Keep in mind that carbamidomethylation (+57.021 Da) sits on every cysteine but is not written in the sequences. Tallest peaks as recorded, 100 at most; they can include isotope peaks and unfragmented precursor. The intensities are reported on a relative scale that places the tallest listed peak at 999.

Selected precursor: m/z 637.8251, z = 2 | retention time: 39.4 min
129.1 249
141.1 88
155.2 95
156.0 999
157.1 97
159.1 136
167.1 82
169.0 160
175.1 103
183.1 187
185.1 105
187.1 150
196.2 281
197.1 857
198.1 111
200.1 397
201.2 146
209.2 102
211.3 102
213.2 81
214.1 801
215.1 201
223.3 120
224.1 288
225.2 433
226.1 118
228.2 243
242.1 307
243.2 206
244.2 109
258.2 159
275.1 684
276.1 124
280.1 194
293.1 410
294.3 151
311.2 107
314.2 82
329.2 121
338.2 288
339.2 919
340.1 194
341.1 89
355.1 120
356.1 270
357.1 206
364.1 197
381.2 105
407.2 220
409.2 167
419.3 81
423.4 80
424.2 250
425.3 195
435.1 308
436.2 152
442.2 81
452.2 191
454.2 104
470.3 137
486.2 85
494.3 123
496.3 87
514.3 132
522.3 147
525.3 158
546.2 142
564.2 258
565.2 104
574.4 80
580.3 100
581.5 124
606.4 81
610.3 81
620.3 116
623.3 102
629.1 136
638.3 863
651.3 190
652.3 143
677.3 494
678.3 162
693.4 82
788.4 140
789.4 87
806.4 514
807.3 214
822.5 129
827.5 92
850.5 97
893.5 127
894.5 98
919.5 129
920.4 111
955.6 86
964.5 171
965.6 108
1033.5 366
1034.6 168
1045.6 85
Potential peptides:
1) QLNIELEAAHH: 0.99
Modified residues: none
Precursor error: -4.6 ppm
Backbone bonds with an ion: 9 of 10
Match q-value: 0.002
Taxon: Homo sapiens
Precursor neutral mass: 1273.636 Da
Specificity: one end was not made by the enzyme
Stretches of unproven order: Q1-L2
Peak identities:
- 156.0: y1+
- 214.1: a2+
- 224.1: b2-H2O+
- 225.2: b2-NH3+
- 242.1: b2+
- 275.1: y2-H2O+
- 293.1: y2+
- 338.2: b3-H2O+
- 339.2: b3-NH3+ or y6++
- 356.1: b3+
- 364.1: y3+
- 435.1: y4+
- 452.2: b4-NH3+
- 546.2: y5-H2O+
- 564.2: y5+
- 565.2: y5+ isotope
- 580.3: b5-H2O+
- 629.1: prec-H2O++
- 677.3: y6+
- 678.3: y6+ isotope
- 693.4: b6-H2O+
- 806.4: y7+
- 807.3: y7+ isotope
- 893.5: b8-H2O+
- 919.5: y8+
- 964.5: b9-H2O+
- 965.6: b9-H2O+ isotope
- 1033.5: y9+
- 1034.6: y9+ isotope

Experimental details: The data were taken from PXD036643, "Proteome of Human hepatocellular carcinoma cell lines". The sample was obtained from Homo sapiens. Sample details: run type: fraction series; strain: HCCLM3; material: cultured cells; health: hepatocellular carcinoma; medium: DMEM with 10% fetal bovine serum; extract: whole-cell lysate tryptic peptides, high-pH reversed-phase fractionated; fraction: 2. Protein cleavage by trypsin. The mass spectrometer used was Q Exactive HF, with HCD as the fragmentation method. Expect fragment mass errors of up to 0.5 m/z.